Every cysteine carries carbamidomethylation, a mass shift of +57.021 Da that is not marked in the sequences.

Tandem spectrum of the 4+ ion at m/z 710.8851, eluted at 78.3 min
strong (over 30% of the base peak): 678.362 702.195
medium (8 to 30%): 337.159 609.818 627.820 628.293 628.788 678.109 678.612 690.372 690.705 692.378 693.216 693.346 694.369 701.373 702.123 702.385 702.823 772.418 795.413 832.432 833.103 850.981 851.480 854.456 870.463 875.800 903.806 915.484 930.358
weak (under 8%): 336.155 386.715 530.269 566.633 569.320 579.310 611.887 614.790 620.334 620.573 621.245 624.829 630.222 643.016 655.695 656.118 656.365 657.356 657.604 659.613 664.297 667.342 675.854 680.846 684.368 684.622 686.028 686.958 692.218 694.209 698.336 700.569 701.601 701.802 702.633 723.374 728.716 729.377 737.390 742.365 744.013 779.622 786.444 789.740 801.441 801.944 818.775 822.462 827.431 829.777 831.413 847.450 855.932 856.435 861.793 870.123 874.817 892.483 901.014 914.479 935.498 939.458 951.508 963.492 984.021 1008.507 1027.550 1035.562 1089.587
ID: SKKLAEDPAALDKMKAEVEELRQQL
Match confidence: highly likely
PTMs: none; Theoretical neutral mass: 2839.5113 Da; Error: -0.0 ppm; Bonds covered: 10 of 24; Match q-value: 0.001; Protein match: cysteine--tRNA ligase (CHLRE_03g169850v5, A0A2K3DWZ7); Protein's organism: Chlamydomonas reinhardtii; Precursor neutral mass: 2839.511 Da; Residues whose order the peaks leave open: S1-K2, A5-D7, P8-D12, M14-V18, L21-Q24
Annotated peaks:
386.715	b7 2+
620.334	b12 2+
675.854	b13-NH3 2+
684.368	b13 2+
690.372	y18 3+
690.705	y18 3+ isotope
728.716	b20 3+
737.390	y12 2+
772.418	b7
786.444	y6
795.413	y21 3+
801.441	y13 2+
801.944	y13 2+ isotope
833.103	y22 3+
875.800	y23 3+
903.806	b24 3+
915.484	y7

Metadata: The sample analysed here came from Chlamydomonas reinhardtii. Conditions of this sample: run type: fraction series; strain: UTEX 90; material: whole-cell native extract; treatment: DSSO crosslinking (0.5 mM, 1 hour); extract: size exclusion chromatography fraction of native extract; fraction: SEC fraction 15. Enzymatic digestion was performed using chymotrypsin. Instrument and fragmentation method: Orbitrap Fusion Lumos, CID.